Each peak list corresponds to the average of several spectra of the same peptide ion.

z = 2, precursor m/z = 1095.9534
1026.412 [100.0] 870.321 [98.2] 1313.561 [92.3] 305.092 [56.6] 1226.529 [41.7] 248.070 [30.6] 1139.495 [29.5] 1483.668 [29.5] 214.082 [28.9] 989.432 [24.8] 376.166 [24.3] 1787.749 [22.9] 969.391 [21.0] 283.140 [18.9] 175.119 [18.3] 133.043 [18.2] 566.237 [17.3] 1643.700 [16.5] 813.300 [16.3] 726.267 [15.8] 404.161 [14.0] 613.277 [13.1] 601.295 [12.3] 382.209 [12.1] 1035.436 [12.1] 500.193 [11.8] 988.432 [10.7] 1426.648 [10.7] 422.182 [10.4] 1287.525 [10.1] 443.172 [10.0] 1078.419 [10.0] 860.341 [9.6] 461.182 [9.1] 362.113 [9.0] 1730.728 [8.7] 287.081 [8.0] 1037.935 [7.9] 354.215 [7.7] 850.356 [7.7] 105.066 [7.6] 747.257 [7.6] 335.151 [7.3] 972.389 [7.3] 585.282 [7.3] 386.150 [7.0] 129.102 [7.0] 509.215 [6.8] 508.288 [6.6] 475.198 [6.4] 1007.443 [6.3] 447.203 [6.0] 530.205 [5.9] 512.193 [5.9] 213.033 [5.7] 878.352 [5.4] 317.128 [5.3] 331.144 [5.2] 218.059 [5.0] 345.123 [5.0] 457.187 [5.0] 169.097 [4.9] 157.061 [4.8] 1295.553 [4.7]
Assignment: SC(cam)GVGSC(cam)GISSLGVGSC(cam)GSSC(cam)R, 99%
Modified residues: carbamidomethylation on C2, carbamidomethylation on C7, carbamidomethylation on C17 and carbamidomethylation on C21
Elemental formula: C81H139N29O34S4
Explained intensity: 75%
Protein: Keratin, type II cuticular Hb1 (KRT81, Q14533)
Location: 482-503
Taxon: Homo sapiens
Fragment matches: 175.119 y1 +R | 335.151 y2 +C(cam) | 422.182 y3 +S | 509.215 y4 +S | 566.237 y5 +G | 726.267 y6 +C(cam) | 813.300 y7 +S | 870.321 y8 +G | 969.391 y9 +V | 1026.412 y10 +G | 1139.495 y11 +L | 1226.529 y12 +S | 1313.561 y13 +S | 1426.648 y14 +I | 1483.668 y15 +G | 1643.700 y16 +C(cam) | 1730.728 y17 +S | 1787.749 y18 +G | 248.070 b2 +SC(cam) | 305.092 b3 +G | 404.161 b4 +V | 461.182 b5 +G | 878.352 b9 | 1295.553 y13-H2O | 287.081 b3-H2O | 386.150 b4-H2O | 443.172 b5-H2O | 530.205 b6-H2O | 747.257 b8-H2O | 860.341 b9-H2O | 376.166 a4 | 850.356 a9 | 218.059 int(C(cam)G) | 317.128 int(C(cam)GV) | 331.144 int(C(cam)GI) | 362.113 int(GSC(cam)G) | 133.043 Imm-C(cam)

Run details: The sample was prepared from Homo sapiens. The fragmentation method was HCD.